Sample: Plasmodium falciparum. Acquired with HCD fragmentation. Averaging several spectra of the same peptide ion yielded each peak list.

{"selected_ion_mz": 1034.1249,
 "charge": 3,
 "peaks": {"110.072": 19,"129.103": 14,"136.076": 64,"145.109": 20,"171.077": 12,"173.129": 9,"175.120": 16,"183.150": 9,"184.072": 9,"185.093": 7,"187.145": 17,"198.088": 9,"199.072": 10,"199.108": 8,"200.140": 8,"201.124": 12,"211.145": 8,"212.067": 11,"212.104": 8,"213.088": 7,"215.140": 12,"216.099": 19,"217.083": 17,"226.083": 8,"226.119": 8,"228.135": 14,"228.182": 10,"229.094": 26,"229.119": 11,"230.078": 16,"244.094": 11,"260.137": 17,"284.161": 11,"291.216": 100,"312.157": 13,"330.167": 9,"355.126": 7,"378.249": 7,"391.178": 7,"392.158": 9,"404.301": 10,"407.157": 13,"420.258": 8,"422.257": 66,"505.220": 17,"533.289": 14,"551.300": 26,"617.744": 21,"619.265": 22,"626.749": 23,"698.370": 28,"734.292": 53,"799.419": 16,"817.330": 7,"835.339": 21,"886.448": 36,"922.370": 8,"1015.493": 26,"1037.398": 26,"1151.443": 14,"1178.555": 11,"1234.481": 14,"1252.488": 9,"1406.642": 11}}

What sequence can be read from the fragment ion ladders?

Charge 3+ and m/z 1034.1249 put the neutral mass of the precursor at 3099.353 Da.

y series, read from the C-terminus, starting from water plus a proton (19.018):
y1 291.216: +272.198 = K(+144.10)
y2 422.257: +131.041 = M
y3 551.300: +129.043 = E
y4 698.370: +147.070 = F
y5 799.419: +101.049 = T
y6 886.448: +87.029 = S
y7 1015.493: +129.045 = E
y8 1178.555: +163.062 = Y
y10 1406.642: +228.087 = a gap that may be M + P, or N + N (this step gives no order)
Last y ion to MH+: 1693.72 = residues left unassigned

Starting from a proton (1.007), the b series reads from the N-terminus:
b1 260.137: +259.130 = D with the terminal +144.10
b2 391.178: +131.041 = M
b3 505.220: +114.042 = N
b4 619.265: +114.045 = N
b5 734.292: +115.027 = D
b6 835.339: +101.047 = T
b7 922.370: +87.031 = S
b8 1037.398: +115.028 = D
b9 1151.443: +114.045 = N
b10 1252.488: +101.045 = T

The complement of y 1406.642 lies 442.24 from b 1252.488: residues left unassigned

The steps fix (itraq4)-DMNNDTSDNT<gap 442.24><gap 228.087>YESTFEMK(itraq4), where a mass stands for residues that they leave open.

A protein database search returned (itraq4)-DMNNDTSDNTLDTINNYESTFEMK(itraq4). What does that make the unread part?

The gap of 442.24 is LDTI, calculated 442.243.
The gap of 228.087 is NN, calculated 228.086.
Whole peptide: calculated 3099.353 Da, measured 3099.353.

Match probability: 99%
Peak assignments:
m/z 291.216: y1
m/z 422.257: y2
m/z 136.076: Y immonium
m/z 734.292: b5
m/z 886.448: y6
m/z 698.370: y4
m/z 1015.493: y7
m/z 1037.398: b8
m/z 551.300: y3
m/z 229.094: int(NN)
m/z 619.265: b4
m/z 835.339: b6
m/z 145.109: whole tag
m/z 216.099: int(NT)
m/z 260.137: b1
m/z 505.220: b3
m/z 187.145: int(TL-CO)
m/z 217.083: int(DT)
m/z 799.419: y5
m/z 230.078: int(ND)
m/z 1151.443: b9
m/z 228.135: int(IN)
m/z 533.289: y3-H2O
m/z 1234.481: b10-H2O
m/z 312.157: int(TLD-H2O)
m/z 407.157: int(NYE)
m/z 201.124: int(LD-CO)
m/z 215.140: int(TL)
m/z 1178.555: y8
m/z 229.119: int(LD)
m/z 1406.642: y10
m/z 199.072: int(DT-H2O)
m/z 1252.488: b10
m/z 392.158: int(NNY)
m/z 330.167: int(TLD)
m/z 198.088: int(NT-H2O)
m/z 922.370: b7
m/z 200.140: int(IN-CO)
m/z 391.178: b2
m/z 817.330: b6-H2O